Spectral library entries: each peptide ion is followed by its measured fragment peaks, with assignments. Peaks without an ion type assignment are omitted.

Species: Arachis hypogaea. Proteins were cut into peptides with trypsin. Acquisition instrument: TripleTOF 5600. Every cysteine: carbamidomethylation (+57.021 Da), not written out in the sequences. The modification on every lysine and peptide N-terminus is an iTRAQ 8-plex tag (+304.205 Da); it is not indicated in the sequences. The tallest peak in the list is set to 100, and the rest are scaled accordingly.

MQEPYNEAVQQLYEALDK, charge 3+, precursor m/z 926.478
693.350=100 <b3>
1196.540=61 <b7>
1267.591=40 <b8>
451.314=36 <y1>
436.251=30 <b1>
566.341=27 <y2>
564.304=27 <b2>
1366.654=24 <b9>
1042.568=21 <y6>
750.460=18 <y4>
1067.504=18 <b6>
953.469=17 <b5>
679.426=16 <y3>
257.124=13 <internal QQ>
136.075=13 <immonium Y>
879.495=12 <y5>
504.203=12 <internal EPYN>
375.164=11 <internal PYN>
305.210=11 <whole tag>
244.094=10 <internal NE>
293.112=9 <internal YE>
665.365=8 <a3>
1155.655=7 <y7>
228.134=7 <internal VQ>
364.149=6 <internal YEA>
575.241=5 <internal PYNEA>
356.192=5 <internal VQQ>
1494.731=5 <b10>
242.150=4 <internal QL>
Match confidence: almost certain